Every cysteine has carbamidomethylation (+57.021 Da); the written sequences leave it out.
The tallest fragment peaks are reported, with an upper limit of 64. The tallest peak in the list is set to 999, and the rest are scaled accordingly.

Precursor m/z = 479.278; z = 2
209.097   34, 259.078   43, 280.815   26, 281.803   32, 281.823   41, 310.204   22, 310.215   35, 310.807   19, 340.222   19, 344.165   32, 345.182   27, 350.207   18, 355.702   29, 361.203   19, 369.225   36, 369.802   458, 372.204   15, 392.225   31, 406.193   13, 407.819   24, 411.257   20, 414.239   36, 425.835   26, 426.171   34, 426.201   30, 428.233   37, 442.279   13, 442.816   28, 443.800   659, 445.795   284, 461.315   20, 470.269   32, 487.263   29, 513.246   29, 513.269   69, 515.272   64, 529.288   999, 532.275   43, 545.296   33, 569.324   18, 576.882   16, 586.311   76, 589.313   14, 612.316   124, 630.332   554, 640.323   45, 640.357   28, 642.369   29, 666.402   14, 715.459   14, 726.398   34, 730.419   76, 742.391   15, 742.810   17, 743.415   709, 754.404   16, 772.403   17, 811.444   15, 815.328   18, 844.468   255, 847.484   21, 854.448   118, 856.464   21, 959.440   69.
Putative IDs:
- LTLTPAWR 0.99
Mods: none
Theoretical neutral mass: 956.5444 Da
Intensity explained: 48%
Backbone bonds with an ion: 5 of 7
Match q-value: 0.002
Protein: TonB-dependent receptor (CCNA_01859, A0A0H3C8C8)
Location: 402-409
Taxon: Caulobacter vibrioides
Termini: one end was not made by the enzyme
Residues the ladder does not order: P5-A6, W7-R8
Peak labels: 529.29 is y4, 743.42 is y6, 630.33 is y5, 844.47 is y7, 612.32 is y5-H2O, 310.22 is b3-H2O, 726.40 is y6-NH3, 470.27 is parent-H2O^2+, 411.26 is b4-H2O, 361.20 is y2

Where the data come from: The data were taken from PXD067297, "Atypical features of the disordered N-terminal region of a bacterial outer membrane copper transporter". Source organism: Caulobacter vibrioides NA1000. Recorded for this sample: strain: NA1000; medium: PYE. The protease here was trypsin. Spectra from timsTOF Pro.